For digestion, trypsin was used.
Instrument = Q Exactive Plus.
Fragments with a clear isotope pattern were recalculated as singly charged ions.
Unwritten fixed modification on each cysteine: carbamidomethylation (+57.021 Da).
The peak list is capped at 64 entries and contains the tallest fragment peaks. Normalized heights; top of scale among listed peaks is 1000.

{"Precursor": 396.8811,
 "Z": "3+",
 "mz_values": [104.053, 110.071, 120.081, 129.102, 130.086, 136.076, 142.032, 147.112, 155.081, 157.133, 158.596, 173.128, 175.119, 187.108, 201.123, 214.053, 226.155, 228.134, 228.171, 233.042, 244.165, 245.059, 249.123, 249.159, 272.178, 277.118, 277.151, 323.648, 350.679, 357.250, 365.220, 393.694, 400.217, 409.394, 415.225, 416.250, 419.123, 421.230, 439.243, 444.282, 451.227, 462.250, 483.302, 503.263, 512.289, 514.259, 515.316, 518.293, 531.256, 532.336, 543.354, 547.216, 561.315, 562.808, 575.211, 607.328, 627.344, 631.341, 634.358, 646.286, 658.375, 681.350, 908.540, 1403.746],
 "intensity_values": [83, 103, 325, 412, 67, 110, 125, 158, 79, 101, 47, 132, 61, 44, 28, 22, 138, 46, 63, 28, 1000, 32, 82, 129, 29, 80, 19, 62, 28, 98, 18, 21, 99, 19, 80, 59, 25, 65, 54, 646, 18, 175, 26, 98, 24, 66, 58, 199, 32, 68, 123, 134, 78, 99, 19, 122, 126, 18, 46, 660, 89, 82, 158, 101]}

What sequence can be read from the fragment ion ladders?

Precursor (3+) at m/z 396.8811: neutral mass 1187.621 Da.

For the y series, read from the C-terminus and start from water plus a proton (19.018):
y1 147.112: +128.094 = K
y2 244.165: +97.053 = P
y3 357.250: +113.085 = L/I
y4 444.282: +87.032 = S
y5 543.354: +99.072 = V
y6 658.375: +115.021 = D
Last y ion to MH+: 530.25 = unidentified residues

b series, read from the N-terminus, starting from a proton (1.007):
b2 228.171: +227.164 = perhaps K + V (order unknown)
b4 400.217: +172.046 = perhaps D + G (order unknown)
b5 531.256: +131.039 = M
b6 646.286: +115.030 = D

From these steps alone: <gap 227.164><gap 172.046>MDVSLPK. L stands for leucine or isoleucine, which have the same mass.

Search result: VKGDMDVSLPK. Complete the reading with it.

Gap 227.164 -> VK (227.163)
Gap 172.046 -> GD (172.048)
Total: 1187.622 Da calculated, 1187.621 Da from the precursor.

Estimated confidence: 0.99
Peaks accounted for: 104.053 [immonium M], 129.102 [y1-H2O], 130.086 [y1-NH3], 147.112 [y1], 173.128 [int SL-CO], 187.108 [int VS], 201.123 [int SL], 226.155 [y2-H2O], 228.171 [b2], 244.165 [y2], 272.178 [y5++], 323.648 [b6++], 357.250 [y3], 400.217 [b4], 419.123 [int GDMD], 444.282 [y4], 503.263 [a5], 531.256 [b5], 543.354 [y5], 646.286 [b6], 658.375 [y6]